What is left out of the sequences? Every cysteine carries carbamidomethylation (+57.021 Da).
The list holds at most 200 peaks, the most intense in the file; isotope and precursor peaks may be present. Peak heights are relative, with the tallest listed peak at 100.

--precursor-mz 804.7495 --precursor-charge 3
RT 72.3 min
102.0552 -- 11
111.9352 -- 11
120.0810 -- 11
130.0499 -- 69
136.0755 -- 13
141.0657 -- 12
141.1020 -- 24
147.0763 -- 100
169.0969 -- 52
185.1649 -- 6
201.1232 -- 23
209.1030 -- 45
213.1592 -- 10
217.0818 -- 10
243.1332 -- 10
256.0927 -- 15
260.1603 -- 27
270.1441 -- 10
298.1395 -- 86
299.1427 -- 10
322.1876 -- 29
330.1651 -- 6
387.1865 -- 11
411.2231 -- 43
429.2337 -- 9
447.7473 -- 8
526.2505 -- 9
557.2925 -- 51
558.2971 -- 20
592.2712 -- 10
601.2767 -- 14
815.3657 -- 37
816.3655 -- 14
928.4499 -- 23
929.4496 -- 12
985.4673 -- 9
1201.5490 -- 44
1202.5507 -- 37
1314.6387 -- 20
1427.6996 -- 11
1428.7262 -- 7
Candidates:
#1 AHIYTNDLGTDILVTDIPAELQ, 0.99
Modifications: none
Error: +1.9 ppm
Bond coverage: 11 of 21
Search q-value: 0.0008
Protein match: Elongation factor G (fusA, Q31PV4)
Location: 183-204
Protein's organism: Synechococcus elongatus
Termini: one end was not made by the enzyme
Residues whose order the peaks leave open: A1-H2, Y4-D7, T10-D11, V14-I17, P18-E20
Identified fragments: 147.0763 y1, 260.1603 y2, 557.2925 y5, 209.1030 b2, 322.1876 b3, 815.3657 b7, 928.4499 b8, 985.4673 b9, 1201.5490 b11, 601.2767 b11^2+, 1314.6387 b12, 1427.6996 b13, 130.0499 y1-NH3, 592.2712 b11-H2O^2+, 141.1020 int PA-CO, 169.0969 int PA, 185.1649 int LV-CO, 201.1232 int VT, 213.1592 int LV, 217.0818 int TD, 243.1332 int EL, 298.1395 int PAE, 330.1651 int TDI, 387.1865 int DLGT, 411.2231 int IPAE, 429.2337 int LVTD, 102.0552 Imm-E, 136.0755 Imm-Y, 299.1427 int PAE iso1, 558.2971 y5 iso1, 816.3655 b7 iso1, 929.4496 b8 iso1, 1202.5507 b11 iso1

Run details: The sample was obtained from Synechococcus elongatus PCC 7942 = FACHB-805. Isolated thylakoid membranes digested in-solution with trypsin (Rapigest, ammonium bicarbonate), C18 StageTip desalting; nanoLC-MS/MS on a Q Exactive in data-dependent top-10 mode; label-free quantification in Progenesis QI. Sample details: strain: PCC 7942; material: isolated thylakoid membranes; genotype: wild type; medium: BG11; treatment: growth light (40 µmol photons m-2 s-1); time: 14 days. Protease for the digest: trypsin. These spectra were measured on Q Exactive.